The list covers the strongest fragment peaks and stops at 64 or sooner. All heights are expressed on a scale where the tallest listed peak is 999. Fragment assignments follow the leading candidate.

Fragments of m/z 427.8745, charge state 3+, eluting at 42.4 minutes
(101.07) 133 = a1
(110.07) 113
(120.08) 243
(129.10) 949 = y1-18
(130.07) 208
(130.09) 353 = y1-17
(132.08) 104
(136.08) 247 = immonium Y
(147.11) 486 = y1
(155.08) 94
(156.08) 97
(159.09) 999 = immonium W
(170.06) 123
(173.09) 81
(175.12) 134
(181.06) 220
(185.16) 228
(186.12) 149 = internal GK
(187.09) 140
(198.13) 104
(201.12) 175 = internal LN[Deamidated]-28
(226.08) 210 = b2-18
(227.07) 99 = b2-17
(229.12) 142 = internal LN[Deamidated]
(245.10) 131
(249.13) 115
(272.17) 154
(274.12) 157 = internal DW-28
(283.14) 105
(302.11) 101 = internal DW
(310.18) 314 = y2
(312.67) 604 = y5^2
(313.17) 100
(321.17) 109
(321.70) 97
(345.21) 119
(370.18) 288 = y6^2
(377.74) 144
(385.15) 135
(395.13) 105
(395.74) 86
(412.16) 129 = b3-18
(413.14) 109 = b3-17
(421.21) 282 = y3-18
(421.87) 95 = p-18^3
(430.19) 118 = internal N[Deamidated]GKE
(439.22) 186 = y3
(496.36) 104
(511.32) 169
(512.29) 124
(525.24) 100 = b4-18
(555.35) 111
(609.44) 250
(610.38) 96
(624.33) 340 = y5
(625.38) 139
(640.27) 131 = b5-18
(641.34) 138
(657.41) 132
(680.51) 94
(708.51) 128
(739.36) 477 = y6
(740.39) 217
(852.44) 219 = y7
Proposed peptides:
- QDWLN[Deamidated]GKEYK - 0.99
Modified residues: deamidation on N5
Monoisotopic mass: 1280.6037 Da
Precursor mass error: -1.6 ppm
Intensity explained: 60%
Bonds covered: 6 of 9
Neutral mass: 1280.602 Da
Residues the ladder does not order: Q1-W3, G6-K7

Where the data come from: Source species: Homo sapiens. Fragment ions were generated by HCD.